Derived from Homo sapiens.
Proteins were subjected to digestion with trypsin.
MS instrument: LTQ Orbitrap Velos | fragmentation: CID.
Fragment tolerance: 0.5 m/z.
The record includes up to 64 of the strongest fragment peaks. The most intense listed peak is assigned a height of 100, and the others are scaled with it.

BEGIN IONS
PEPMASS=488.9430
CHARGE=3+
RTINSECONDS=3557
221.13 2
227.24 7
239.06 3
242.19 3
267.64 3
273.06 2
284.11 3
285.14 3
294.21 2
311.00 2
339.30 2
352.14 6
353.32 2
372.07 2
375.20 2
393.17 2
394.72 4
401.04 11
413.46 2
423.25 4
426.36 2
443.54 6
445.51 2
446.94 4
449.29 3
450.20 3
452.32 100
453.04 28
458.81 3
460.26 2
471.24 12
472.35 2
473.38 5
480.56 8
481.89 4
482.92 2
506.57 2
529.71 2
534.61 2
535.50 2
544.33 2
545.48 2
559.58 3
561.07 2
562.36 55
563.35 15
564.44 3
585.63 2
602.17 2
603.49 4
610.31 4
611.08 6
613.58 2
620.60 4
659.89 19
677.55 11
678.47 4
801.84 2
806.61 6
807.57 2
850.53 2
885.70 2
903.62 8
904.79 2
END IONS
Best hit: HTLPLPEGFQVVK (secure, 99%)
Modifications: none; Chemical formula: C69H109N17O18; Precursor mass error: -4.4 ppm; Backbone bonds with an ion: 8 of 12; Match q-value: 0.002; Source protein: Transcriptional repressor CTCF (CTCF, P49711); Position in protein: 156-168; Taxon: Homo sapiens; Precursor neutral mass: 1463.807 Da; Residues whose order the peaks leave open: H1-P4
Assignments: y(8)(2+) (452.32), b(5) (562.36), b(12)(2+) (659.89), b(5) 13C (563.35), y(6) (677.55), y(8) (903.62), y(7) (806.61), y(4) (473.38), y(6) 13C (678.47), y(5) (620.60), y(5)-NH3 (603.49), b(4) (449.29), b(10)(2+) (561.07), y(6)(2+) (339.30), y(8) 13C (904.79), y(7) 13C (807.57)